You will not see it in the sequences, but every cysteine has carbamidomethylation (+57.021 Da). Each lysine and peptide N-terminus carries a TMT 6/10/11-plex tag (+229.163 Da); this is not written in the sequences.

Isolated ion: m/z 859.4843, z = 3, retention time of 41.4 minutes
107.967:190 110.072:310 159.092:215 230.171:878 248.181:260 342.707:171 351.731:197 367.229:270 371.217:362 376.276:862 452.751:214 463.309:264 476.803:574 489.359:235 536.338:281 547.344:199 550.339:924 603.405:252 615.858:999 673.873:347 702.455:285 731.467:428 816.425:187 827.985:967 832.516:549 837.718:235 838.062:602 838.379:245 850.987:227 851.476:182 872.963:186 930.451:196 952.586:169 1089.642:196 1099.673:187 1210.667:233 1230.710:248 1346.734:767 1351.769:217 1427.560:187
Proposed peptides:
* KDIHFMPCSGLTGANLK	0.50
* KDIHFMPCSGLTGANIK	0.50
Observed mass: 2575.431 Da
Interpreted peaks under the best match: 376.28: y1, 489.36: y2, 603.41: y3, 731.47: y5, 832.52: y6, 1089.64: y9, 1346.73: y11, 673.87: y11 2+, 702.46: b2, 351.73: b2 2+, 952.59: b4, 476.80: b4 2+, 1099.67: b5, 550.34: b5 2+, 1230.71: b6, 615.86: b6 2+, 816.43: b10 2+, 872.96: b11 2+, 110.07: imm(H), 230.17: whole tag

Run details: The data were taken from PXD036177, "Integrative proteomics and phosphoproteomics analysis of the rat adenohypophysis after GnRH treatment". Organism of origin: Rattus norvegicus. Cleaved with trypsin. Spectra were recorded on Q Exactive HF using HCD fragmentation.